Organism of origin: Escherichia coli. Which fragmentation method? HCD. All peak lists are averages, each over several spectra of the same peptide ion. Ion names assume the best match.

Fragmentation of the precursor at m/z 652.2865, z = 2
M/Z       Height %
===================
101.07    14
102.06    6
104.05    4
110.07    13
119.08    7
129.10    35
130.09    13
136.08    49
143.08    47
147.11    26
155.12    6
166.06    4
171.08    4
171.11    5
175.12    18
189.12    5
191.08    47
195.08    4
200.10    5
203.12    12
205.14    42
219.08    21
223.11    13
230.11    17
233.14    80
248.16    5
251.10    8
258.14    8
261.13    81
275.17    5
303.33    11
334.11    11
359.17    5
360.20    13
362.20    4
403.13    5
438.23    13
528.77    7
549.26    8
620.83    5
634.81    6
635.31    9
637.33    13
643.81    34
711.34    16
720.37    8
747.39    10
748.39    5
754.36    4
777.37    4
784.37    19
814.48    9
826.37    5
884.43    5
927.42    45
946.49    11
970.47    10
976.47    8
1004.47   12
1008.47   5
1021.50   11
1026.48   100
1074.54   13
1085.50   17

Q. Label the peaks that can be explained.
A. [(101.07, "Q immonium"), (104.05, "M immonium"), (129.10, "y1-H2O"), (130.09, "y1-NH3"), (136.08, "Y immonium"), (147.11, "y1"), (191.08, "a2"), (219.08, "b2"), (258.14, "y2-NH3"), (275.17, "y2"), (334.11, "b3"), (403.13, "b4-H2O"), (438.23, "y3"), (637.33, "y5"), (720.37, "y6-CH4SO"), (784.37, "y6"), (970.47, "y8"), (1021.50, "y9-CH4SO"), (1085.50, "y9")]

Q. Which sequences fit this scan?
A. SMDSVM(+15.99)AQYQK
Probability: 99%

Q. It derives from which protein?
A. Uridine kinase (udk, P0A8F4), residues 160 to 170.